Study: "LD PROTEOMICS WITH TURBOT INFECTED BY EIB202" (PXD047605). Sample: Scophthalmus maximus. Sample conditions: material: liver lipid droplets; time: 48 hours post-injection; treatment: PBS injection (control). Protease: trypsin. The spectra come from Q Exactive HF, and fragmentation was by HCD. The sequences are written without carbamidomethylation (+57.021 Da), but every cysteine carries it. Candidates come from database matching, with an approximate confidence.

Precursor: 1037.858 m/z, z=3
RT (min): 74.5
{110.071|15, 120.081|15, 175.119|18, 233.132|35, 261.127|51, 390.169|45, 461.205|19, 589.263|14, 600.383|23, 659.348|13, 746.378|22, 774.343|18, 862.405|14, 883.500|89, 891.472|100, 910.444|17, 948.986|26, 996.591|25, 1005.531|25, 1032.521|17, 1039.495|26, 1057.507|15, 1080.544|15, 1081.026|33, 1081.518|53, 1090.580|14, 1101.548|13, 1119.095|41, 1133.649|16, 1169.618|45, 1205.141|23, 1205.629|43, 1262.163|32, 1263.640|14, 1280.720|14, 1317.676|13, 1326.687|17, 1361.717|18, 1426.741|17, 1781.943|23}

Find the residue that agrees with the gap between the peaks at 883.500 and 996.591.
A residue mass of 113.084, that of leucine or isoleucine (L/I), matches the observed gap of 113.091.

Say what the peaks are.
175.119 y1 +R, 600.383 y5, 883.500 y8 +PAD, 996.591 y9 +L, 1133.649 y10 +H, 1280.720 y11 +F, 1781.943 y15, 891.472 y15^2+, 948.986 y16^2+ +D, 1005.531 y17^2+ +I, 1090.580 y19^2+ +GI, 1119.095 y20^2+ +G, 1169.618 y21^2+ +T, 1205.141 y22^2+ +A, 1262.163 y23^2+ +N, 1361.717 y25^2+ +AQ, 261.127 b2 +M[+15.9949]L, 390.169 b3 +E, 461.205 b4 +A, 589.263 b5 +Q, 774.343 b7 +NA, 1317.676 y24-NH3^2+, 233.132 a2, 110.071 immonium H, 120.081 immonium F

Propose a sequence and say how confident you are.
M[+15.9949]LEAQNATGGIIDPEFQFHLPADIAIQR, 0.99